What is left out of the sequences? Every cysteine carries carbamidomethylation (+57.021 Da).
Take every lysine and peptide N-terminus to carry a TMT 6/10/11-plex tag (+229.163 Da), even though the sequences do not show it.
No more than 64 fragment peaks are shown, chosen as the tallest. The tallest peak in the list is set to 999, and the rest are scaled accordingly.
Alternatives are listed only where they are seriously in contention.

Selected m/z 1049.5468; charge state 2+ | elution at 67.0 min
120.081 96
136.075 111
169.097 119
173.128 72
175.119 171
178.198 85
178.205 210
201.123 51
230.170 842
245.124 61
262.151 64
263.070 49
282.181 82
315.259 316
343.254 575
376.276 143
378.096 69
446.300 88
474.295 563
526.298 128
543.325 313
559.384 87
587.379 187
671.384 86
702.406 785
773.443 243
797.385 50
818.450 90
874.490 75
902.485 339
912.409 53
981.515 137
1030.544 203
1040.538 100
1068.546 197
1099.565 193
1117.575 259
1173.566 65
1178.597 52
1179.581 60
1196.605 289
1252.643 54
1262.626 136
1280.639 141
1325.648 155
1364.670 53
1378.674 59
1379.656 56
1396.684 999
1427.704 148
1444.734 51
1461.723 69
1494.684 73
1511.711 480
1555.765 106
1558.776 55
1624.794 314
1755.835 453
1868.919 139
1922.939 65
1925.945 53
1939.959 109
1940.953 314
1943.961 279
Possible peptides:
  LMIDAEQSYFQPAISR (0.99)
Molecular formula: C91[13C]4H149N22[15N]O28S | Monoisotopic mass: 2097.0768 Da | Backbone bonds with an ion: 13 of 15 | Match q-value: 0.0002 | Protein: Proline dehydrogenase 1, mitochondrial (Prodh, Q9WU79) | Location: 376-391 | Precursor neutral mass: 2097.079 Da
Peak identities:
imm F	120.081
imm Y	136.075
internal-PA	169.097
internal-IS-CO	173.128
y1+	175.119
internal-IS	201.123
whole tag	230.170
y2-NH3+	245.124
y2+	262.151
internal-PAI	282.181
a1+	315.259
b1+	343.254
a2+	446.300
b2+	474.295
y5-NH3+	526.298
y5+	543.325
a3+	559.384
b3+	587.379
y6+	671.384
b4+	702.406
b5+	773.443
y7+	818.450
a6+	874.490
b6+	902.485
y8+	981.515
b7+	1030.544
p-H2O++	1040.538
y9+	1068.546
b8-H2O+	1099.565
b8+	1117.575
y10-H2O+	1178.597
y10-NH3+	1179.581
y10+	1196.605
a9+	1252.643
b9-H2O+	1262.626
b9+	1280.639
y11+	1325.648
y12-H2O+	1378.674
y12-NH3+	1379.656
y12+	1396.684
b10+	1427.704
y13-NH3+	1494.684
y13+	1511.711
b11+	1555.765
y14+	1624.794
y15+	1755.835

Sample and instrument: Sample species: Mus musculus. The sample: run type: fraction series; material: liver; genotype: Hlcs floxed; time: 24 h fasted; tmt mix: eGFP-injected control and iCre-injected Hlcs liver knockout; fraction: 7. The enzyme used for digestion was trypsin. Instrument: Orbitrap Fusion Lumos (fragmentation by HCD).